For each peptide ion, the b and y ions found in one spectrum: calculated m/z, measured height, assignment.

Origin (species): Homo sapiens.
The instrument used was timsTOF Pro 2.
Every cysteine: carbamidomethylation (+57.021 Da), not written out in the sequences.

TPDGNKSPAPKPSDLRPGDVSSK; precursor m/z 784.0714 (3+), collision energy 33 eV
314.135	15 "b3"
321.177	32 "y3"
399.193	15 "b8 2+"
420.245	29 "y4"
434.712	34 "b9 2+"
479.769	100 "y9 2+"
485.199	8 "b5"
535.272	7 "y5"
547.285	42 "b11 2+"
613.294	27 "b6"
629.325	42 "y12 2+"
639.328	40 "b13 2+"
689.346	7 "y7"
693.373	17 "y13 2+"
696.841	33 "b14 2+"
700.326	29 "b7"
741.899	30 "y14 2+"
825.944	29 "y16 2+"
831.434	19 "b16 2+"
845.448	25 "y8"
868.416	38 "b9"
869.460	29 "y17 2+"
933.508	7 "y18 2+"
958.532	23 "y9"
965.984	15 "b19 2+"
1019.040	8 "y20 2+"
1093.564	22 "b11"
1102.551	8 "b22 2+"
1125.080	15 "y22 2+"
1160.591	33 "y11"
1257.643	32 "y12"
1392.675	21 "b14"

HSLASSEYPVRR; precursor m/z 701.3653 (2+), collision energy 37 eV
225.098	64 "b2"
338.182	100 "b3"
409.219	32 "b4"
690.405	13 "y5"
712.326	54 "b7"
1064.548	57 "y9"
1177.632	30 "y10"
1227.612	18 "b11"

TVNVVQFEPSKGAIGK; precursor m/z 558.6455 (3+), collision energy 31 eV
315.166	100 "b3"
388.255	72 "y4"
443.753	28 "y9 2+"
445.277	55 "y5"
513.303	55 "b5"
615.330	13 "b11 2+"
630.851	62 "y12 2+"
641.362	93 "b6"
660.404	84 "y7"
757.457	84 "y8"
917.473	55 "b8"
1033.568	91 "y10"

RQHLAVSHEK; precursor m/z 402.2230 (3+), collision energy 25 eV
285.167	53 "b2"
396.727	12 "b7 2+"
422.226	79 "b3"
599.315	67 "y5"
670.352	100 "y6"
792.448	30 "b7"

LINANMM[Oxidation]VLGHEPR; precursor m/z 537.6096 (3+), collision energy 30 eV
272.172	20 "y2"
354.693	62 "y6 2+"
404.227	30 "y7 2+"
477.745	70 "y8 2+"
538.273	20 "y4"
543.265	39 "y9 2+"
595.295	54 "y5"
635.805	100 "y11 2+"
657.339	46 "b6"
708.379	8 "y6"
807.447	19 "y7"
954.483	46 "y8"
1199.566	37 "y10"

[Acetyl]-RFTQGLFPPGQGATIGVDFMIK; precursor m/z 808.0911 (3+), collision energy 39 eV
495.264	78 "b8 2+"
538.306	90 "y4"
640.339	100 "y12 2+"
653.333	56 "y5"
752.401	68 "y6"
807.425	67 "b15 2+"
1082.038	60 "b20 2+"
1328.675	60 "b12"